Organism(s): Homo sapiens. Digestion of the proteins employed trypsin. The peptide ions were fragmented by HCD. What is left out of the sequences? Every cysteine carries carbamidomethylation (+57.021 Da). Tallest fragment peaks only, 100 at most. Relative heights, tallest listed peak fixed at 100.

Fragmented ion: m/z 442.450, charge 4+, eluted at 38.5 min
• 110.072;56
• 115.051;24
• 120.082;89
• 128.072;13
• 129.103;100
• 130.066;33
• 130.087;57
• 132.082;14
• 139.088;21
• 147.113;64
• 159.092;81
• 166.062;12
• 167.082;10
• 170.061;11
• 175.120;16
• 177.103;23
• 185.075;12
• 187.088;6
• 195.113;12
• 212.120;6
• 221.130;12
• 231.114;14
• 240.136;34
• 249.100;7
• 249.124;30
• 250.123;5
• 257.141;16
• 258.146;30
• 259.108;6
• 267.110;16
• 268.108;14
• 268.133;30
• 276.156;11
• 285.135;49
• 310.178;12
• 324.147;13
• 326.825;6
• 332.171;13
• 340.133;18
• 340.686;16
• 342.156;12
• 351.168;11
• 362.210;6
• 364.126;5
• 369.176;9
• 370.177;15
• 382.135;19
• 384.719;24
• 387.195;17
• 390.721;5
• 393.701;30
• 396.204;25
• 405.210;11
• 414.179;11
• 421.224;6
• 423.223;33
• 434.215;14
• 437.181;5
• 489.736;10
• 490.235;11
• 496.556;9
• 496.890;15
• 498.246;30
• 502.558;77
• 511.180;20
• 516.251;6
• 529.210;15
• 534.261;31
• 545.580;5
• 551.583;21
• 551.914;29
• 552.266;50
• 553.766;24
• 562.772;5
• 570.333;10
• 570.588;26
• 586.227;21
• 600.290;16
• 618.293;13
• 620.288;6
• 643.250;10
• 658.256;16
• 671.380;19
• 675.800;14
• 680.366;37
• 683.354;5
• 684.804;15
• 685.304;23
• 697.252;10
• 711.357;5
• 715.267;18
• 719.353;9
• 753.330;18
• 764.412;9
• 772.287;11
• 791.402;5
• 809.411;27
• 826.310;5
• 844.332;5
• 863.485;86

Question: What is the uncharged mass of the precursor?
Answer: With 1.00728 as the proton mass, (m/z − 1.00728) × 4 = 1765.771 Da.

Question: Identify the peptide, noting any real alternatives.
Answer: GGFHEDQ[Deamidated]WEKEFEK (confidence 99%)

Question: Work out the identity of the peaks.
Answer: Imm-H 110.072, b2 115.051, Imm-F 120.082, y1-18 129.103, y2-17^2+ 130.066, y1-17 130.087, y1 147.113, Imm-W 159.092, y3^2+ 212.120, internal-HE-18 249.100, internal-FH-28 257.141, y2-18 258.146, internal-HE 267.110, y2 276.156, internal-FH 285.135, y5-17^2+ 332.171, y5^2+ 340.686, internal-GFH 342.156, internal-HED-18 364.126, internal-HED 382.135, y6-18^2+ 396.204, y6^2+ 405.210, internal-FHE 414.179, y3 423.223, y7-17^2+ 489.736, y7-17^2+ 13C 490.235, y7^2+ 498.246, y11^3+ 502.558, internal-HEDQ[Deamidated] 511.180, internal-FHED 529.210, y4-18 534.261, y12^3+ 551.583, y12^3+ 13C 551.914, y4 552.266, y8-18^2+ 553.766, y8^2+ 562.772, y13^3+ 570.588, y9^2+ 620.288, b6 643.250, y10-18^2+ 675.800, y5 680.366, y10^2+ 684.804, y10^2+ 13C 685.304, y11^2+ 753.330, b7 772.287, y6-18 791.402, y6 809.411